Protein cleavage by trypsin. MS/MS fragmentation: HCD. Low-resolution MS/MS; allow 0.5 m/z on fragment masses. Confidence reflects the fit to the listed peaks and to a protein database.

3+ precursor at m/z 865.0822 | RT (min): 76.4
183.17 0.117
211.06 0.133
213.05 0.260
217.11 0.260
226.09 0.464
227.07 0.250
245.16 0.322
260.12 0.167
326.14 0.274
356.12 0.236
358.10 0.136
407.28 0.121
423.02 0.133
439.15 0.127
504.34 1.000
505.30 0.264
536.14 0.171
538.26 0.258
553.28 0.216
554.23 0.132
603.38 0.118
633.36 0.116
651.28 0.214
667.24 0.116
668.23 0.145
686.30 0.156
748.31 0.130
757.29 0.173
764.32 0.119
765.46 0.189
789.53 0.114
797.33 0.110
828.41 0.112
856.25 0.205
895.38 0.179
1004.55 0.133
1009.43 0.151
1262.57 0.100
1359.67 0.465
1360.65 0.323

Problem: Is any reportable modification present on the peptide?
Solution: Modifications to report: none.

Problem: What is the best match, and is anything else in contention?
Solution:
  EDPDPLDLNPQPEESQDAVPFLK (firm, 99%)

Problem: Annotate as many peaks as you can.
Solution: y4 = 504.34 | y12 = 1359.67 | y12 isotope = 1360.65 | b2 = 245.16 | y4 isotope = 505.30 | a2 = 217.11 | b8 = 895.38 | b5-18 = 536.14 | y2 = 260.12 | b9 = 1009.43 | y9 = 1004.55 | b4-18 = 439.15 | y3 = 407.28 | b7-18 = 764.32 | y5 = 603.38 | b6 = 667.24 | y7 = 789.53 | y11 = 1262.57

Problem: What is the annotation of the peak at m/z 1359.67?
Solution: Peak m/z 1359.67 -> y12: the last 12 residues (PEESQDAVPFLK), charge 1+.

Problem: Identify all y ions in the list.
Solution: y2, y3, y4, y5, y7, y9, y11 and y12.

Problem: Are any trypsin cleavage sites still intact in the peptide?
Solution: No, none.